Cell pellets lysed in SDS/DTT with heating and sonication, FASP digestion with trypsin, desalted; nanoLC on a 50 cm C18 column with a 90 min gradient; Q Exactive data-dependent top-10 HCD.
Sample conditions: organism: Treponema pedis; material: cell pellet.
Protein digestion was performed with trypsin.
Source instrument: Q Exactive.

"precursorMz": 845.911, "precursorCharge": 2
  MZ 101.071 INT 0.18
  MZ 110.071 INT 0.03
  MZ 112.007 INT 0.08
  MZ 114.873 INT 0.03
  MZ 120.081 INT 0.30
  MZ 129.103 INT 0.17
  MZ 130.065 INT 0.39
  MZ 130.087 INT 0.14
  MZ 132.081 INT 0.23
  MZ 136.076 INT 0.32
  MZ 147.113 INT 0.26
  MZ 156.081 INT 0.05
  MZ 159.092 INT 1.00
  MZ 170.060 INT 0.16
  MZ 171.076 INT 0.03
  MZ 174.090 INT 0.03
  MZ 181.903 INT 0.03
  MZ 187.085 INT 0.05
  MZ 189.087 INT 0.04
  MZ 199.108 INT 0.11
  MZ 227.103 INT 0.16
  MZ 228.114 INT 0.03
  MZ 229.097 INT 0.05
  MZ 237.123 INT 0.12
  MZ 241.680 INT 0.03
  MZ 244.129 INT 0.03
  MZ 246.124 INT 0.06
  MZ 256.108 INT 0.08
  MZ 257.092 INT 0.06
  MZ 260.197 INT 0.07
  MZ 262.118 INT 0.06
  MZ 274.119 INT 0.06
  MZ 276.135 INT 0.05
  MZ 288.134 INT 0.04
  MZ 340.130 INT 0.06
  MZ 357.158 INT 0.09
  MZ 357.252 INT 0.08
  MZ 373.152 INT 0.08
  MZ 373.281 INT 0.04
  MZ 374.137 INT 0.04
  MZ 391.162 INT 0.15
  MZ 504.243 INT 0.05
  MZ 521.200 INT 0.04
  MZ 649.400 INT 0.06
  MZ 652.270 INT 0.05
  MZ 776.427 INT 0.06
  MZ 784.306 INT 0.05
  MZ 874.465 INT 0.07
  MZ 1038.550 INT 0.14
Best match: WSTYDFQNFEIIK (confident, 99%)
Modified residues: none
Theoretical neutral mass: 1689.8039 Da
Bond coverage: 4 of 12
From protein: Glycine reductase complex proprotein (TPE_0063, S6A2E9)
Residues: 254-266
Observed mass: 1689.807 Da
Labelled peaks: 101.071: imm(Q); 120.081: imm(F); 129.103: y_1-H2O+; 130.087: y_1-NH3+; 136.076: imm(Y); 147.113: y_1+; 159.092: imm(W); 171.076: int(ST-H2O); 189.087: int(ST); 246.124: a_2+; 256.108: b_2-H2O+; 260.197: y_2+; 262.118: int(NF); 274.119: b_2+; 276.135: int(FQ); 357.158: b_3-H2O+; 373.281: y_3+; 391.162: int(DFQ); 504.243: int(NFEI); 874.465: y_7-NH3+